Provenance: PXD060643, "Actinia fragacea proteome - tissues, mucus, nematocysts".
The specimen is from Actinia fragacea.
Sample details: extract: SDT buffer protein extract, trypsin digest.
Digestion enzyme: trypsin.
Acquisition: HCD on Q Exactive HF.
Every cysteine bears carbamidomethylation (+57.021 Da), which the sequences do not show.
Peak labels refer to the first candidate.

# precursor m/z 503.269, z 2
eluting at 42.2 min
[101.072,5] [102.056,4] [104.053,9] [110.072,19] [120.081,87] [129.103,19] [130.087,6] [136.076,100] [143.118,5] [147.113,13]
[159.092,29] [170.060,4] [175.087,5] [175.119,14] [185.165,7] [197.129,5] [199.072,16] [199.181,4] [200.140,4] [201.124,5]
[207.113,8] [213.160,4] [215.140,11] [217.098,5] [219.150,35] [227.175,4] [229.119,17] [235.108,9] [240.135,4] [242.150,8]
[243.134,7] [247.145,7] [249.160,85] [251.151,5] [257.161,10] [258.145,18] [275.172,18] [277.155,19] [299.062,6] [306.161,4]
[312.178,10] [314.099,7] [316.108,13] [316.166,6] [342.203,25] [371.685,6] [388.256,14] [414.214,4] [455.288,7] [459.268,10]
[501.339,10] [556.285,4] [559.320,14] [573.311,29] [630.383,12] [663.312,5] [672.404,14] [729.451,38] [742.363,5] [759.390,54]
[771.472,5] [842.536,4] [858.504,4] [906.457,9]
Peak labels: 120.081 [imm F], 159.092 [imm W], 175.119 [y1+], 219.150 [a2+], 247.145 [b2+], 371.685 [y6-NH3++], 459.268 [y4+], 556.285 [y5-NH3+], 573.311 [y5+], 742.363 [y6-NH3+], 759.390 [y6+], 906.457 [y7+]
Top candidate: VFWNGNLR (confidence 99%)
PTMs: none | Chemical formula: C47H68N14O11 | Monoisotopic mass: 1004.5192 Da | Bond coverage: 5 of 7 | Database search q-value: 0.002 | Neutral mass: 1004.523 Da | Stretches of unproven order: G5-L7